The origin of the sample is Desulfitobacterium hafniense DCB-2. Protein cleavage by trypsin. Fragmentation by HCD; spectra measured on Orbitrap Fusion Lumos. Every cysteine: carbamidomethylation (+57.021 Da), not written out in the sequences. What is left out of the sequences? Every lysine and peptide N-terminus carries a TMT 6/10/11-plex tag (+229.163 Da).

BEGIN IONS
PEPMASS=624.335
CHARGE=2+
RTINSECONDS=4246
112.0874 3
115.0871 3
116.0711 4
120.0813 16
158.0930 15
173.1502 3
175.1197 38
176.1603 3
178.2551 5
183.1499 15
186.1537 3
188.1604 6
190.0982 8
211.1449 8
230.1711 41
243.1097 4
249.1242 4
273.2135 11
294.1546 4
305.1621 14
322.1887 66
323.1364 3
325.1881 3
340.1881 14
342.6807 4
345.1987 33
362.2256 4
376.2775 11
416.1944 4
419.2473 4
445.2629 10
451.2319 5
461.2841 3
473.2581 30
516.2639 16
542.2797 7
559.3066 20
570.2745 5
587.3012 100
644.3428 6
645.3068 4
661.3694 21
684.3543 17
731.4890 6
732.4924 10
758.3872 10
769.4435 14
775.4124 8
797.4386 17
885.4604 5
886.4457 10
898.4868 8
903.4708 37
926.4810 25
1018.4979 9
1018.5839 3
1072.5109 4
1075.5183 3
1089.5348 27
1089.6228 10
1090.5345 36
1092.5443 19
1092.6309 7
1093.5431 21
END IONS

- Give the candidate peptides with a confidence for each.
  DQNPIEFR [99%]

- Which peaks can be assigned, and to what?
  175.1197 [y1]; 322.1887 [y2]; 451.2319 [y3]; 661.3694 [y5]; 775.4124 [y6]; 903.4708 [y7]; 345.1987 [b1]; 473.2581 [b2]; 587.3012 [b3]; 684.3543 [b4]; 797.4386 [b5]; 926.4810 [b6]; 158.0930 [y1-NH3]; 305.1621 [y2-NH3]; 644.3428 [y5-NH3]; 758.3872 [y6-NH3]; 885.4604 [y7-H2O]; 886.4457 [y7-NH3]; 570.2745 [b3-NH3]; 445.2629 [a2]; 559.3066 [a3]; 769.4435 [a5]; 898.4868 [a6]; 183.1499 [int(PI-CO)]; 211.1449 [int(PI)]; 243.1097 [int(QN)]; 325.1881 [int(NPI)]; 340.1881 [int(PIE)]; 112.0874 [imm(R-NH3)]; 120.0813 [imm(F)]; 230.1711 [whole tag]

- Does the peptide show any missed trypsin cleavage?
  No.